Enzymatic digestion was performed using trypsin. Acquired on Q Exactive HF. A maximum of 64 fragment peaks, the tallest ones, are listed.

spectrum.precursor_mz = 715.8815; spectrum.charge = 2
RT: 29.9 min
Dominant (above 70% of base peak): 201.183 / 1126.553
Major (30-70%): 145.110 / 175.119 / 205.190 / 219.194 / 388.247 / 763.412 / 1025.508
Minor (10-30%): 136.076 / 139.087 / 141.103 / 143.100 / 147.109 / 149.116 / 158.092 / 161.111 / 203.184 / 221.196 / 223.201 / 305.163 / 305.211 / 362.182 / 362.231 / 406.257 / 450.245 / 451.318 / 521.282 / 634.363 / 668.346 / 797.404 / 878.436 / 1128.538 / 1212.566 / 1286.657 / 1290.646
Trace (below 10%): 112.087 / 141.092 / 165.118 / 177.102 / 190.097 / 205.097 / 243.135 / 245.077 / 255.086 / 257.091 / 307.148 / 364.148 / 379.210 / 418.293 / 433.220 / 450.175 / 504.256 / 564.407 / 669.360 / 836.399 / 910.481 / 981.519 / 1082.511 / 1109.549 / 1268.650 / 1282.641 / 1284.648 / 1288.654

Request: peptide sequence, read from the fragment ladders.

Since the precursor at m/z 715.8815 has charge 2+, its neutral mass is 1429.748 Da.

y ions in order from the C-terminus, measured from water plus a proton (19.018):
y1 175.119: +156.101 = R
y3 379.210: +204.091 = a gap consistent with F + G
y4 450.245: +71.035 = A
y5 521.282: +71.037 = A
y6 634.363: +113.081 = L/I
y7 763.412: +129.049 = E
y8 878.436: +115.024 = D
y9 1025.508: +147.072 = F
MH+ minus the last y ion: 405.25 = T with the terminal +304.21

b-ion ladder, read starting at the N-terminus, from a single proton (1.007):
b1 406.257: +405.250 = T with the terminal +304.21
b3 668.346: +262.089 = a gap consistent with D + F, or M + M
b4 797.404: +129.058 = E
b5 910.481: +113.077 = L/I
b6 981.519: +71.038 = A

That gives [+304.2054]-TFDELAA(204.091 Da)R; these steps do not settle the rest. L = Leu or Ile.

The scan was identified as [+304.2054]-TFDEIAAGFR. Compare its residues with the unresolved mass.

GF weighs 204.090, for the gap of 204.091.
Peptide mass: 1429.751 Da (calculated).

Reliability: very high, 99%
Peak annotations: 175.119 = y1, 379.210 = y3, 450.245 = y4, 521.282 = y5, 634.363 = y6, 763.412 = y7, 878.436 = y8, 1025.508 = y9, 406.257 = b1, 668.346 = b3, 797.404 = b4, 910.481 = b5, 981.519 = b6, 158.092 = y1-NH3, 305.163 = y2-NH3, 362.182 = y3-NH3, 433.220 = y4-NH3, 504.256 = y5-NH3, 112.087 = Imm-R-NH3, 305.211 = tag ion